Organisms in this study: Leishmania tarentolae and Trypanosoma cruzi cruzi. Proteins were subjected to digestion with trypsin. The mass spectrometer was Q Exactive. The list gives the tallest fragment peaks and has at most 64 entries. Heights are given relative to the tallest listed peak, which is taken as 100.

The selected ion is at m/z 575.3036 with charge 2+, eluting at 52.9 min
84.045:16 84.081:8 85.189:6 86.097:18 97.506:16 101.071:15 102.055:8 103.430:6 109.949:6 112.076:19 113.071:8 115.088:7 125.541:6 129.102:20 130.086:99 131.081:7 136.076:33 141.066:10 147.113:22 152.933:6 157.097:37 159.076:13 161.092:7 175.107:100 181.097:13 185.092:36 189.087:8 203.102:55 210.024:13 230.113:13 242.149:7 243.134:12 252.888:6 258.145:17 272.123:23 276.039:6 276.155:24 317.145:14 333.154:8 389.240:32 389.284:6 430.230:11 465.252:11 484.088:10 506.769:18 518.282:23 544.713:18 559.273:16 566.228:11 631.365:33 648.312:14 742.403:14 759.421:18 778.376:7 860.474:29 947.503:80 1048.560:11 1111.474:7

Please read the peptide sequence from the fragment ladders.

Precursor at m/z 575.3036 and 2+, hence neutral mass 1148.593 Da.

y fragments, read from the C-terminus, starting with one water and one proton (19.018):
y1 147.113: +128.095 = K
y2 276.155: +129.042 = E
y3 389.240: +113.085 = L/I
y4 518.282: +129.042 = E
y5 631.365: +113.083 = L/I
y6 759.421: +128.056 = Q
y7 860.474: +101.053 = T
y8 947.503: +87.029 = S
y9 1048.560: +101.057 = T
From the last y ion to the whole peptide (MH+): 101.04 = T

The peptide assignment is TTSTQLEIEK, for which the calculated mass is 1148.592 Da. The mass differences alone cannot distinguish L from I.

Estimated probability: 99%
Explained peaks: 147.113 is y1+, 276.155 is y2+, 389.240 is y3+, 518.282 is y4+, 631.365 is y5+, 759.421 is y6+, 860.474 is y7+, 947.503 is y8+, 1048.560 is y9+, 203.102 is b2+, 129.102 is y1-H2O+, 130.086 is y1-NH3+, 258.145 is y2-H2O+, 742.403 is y6-NH3+, 465.252 is y8-H2O++, 185.092 is b2-H2O+, 272.123 is b3-H2O+, 175.107 is a2+, 161.092 is int(TS-CO), 189.087 is int(TS), 230.113 is int(TQ), 242.149 is int(QL), 243.134 is int(LE), 317.145 is int(STQ), 430.230 is int(STQL), 84.045 is immonium E-H2O, 84.081 is immonium K-NH3, 86.097 is immonium L/I, 101.071 is immonium Q, 102.055 is immonium E